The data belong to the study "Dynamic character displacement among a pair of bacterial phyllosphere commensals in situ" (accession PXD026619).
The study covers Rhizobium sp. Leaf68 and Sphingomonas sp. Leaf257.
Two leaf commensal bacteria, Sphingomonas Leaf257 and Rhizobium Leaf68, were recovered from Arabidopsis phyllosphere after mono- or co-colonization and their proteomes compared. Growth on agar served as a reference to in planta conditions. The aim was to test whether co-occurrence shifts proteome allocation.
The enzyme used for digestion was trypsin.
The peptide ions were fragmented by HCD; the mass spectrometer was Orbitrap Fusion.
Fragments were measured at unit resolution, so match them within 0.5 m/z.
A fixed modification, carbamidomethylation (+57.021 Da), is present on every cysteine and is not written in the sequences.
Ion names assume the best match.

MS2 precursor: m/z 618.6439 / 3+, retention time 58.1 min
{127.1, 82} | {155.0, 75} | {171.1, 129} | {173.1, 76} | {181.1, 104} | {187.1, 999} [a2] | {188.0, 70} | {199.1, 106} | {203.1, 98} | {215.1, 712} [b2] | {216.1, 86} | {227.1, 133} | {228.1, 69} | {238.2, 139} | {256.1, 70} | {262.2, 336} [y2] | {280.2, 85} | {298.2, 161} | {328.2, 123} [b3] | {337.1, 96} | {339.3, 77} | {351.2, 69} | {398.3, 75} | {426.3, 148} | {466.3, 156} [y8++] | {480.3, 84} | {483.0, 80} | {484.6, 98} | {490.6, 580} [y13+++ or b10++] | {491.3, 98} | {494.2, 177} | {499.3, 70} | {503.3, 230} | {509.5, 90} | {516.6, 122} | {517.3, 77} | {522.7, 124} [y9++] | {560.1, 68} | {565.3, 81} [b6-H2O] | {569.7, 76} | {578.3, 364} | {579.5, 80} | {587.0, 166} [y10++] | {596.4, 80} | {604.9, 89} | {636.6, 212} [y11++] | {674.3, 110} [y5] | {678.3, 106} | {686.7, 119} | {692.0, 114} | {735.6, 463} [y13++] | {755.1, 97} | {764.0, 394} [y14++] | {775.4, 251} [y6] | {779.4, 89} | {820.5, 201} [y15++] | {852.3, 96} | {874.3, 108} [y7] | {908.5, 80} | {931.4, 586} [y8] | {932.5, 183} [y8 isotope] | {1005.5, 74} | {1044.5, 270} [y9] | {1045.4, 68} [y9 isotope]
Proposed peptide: DVLGPTVQIGVTCHDSR
How sure: almost certain
Modifications: only the fixed ones; Chemical formula: C77H128N24O27S; Explained intensity: 57%; Bonds covered: 11 of 16; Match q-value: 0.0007; Source protein: Thiamine-phosphate synthase (thiE, A0A7Y7UQ93); Neutral mass: 1852.910 Da